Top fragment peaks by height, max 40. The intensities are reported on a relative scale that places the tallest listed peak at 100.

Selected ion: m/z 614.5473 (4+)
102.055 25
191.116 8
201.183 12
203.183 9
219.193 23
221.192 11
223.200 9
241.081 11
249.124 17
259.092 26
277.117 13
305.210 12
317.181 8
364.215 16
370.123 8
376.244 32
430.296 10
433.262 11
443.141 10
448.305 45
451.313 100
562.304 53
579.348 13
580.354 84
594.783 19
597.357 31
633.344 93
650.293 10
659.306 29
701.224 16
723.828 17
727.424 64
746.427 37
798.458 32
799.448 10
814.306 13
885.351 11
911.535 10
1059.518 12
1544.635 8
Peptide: (+304.21)-AGEALDS(+79.97)EEEELAFEK(+304.21), probability 99%
PTMs: an iTRAQ 8-plex tag on the N-terminus, phosphorylation on S7 and an iTRAQ 8-plex tag on K16 | Elemental formula: C89[13C]14H164N23[15N]2O41P | Precursor error: -2.6 ppm | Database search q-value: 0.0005 | From protein: ABC transporter domain-containing protein (PHATRDRAFT_27838, B7G0T6) | Location: 1022-1037 | Observed mass: 2454.160 Da | Stretches of unproven order: D6-E11
Explained peaks: Imm-E at 102.055, int. EE-H2O at 241.081, int. EE at 259.092, int. FE at 277.117, intact tag at 305.210, y3^2 at 364.215, b1 at 376.244, b2 at 433.262, y1 at 451.313, b3 at 562.304, y2 at 580.354, b4 at 633.344, y3 at 727.424, b5 at 746.427, y4 at 798.458, y5 at 911.535, b8-H3PO4 at 1059.518

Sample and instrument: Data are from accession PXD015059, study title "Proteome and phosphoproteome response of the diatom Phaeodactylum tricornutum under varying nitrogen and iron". Taxon: Phaeodactylum tricornutum. Sample details: material: cells. Digestion: trypsin. The experiment used LTQ Orbitrap Velos as its mass spectrometer.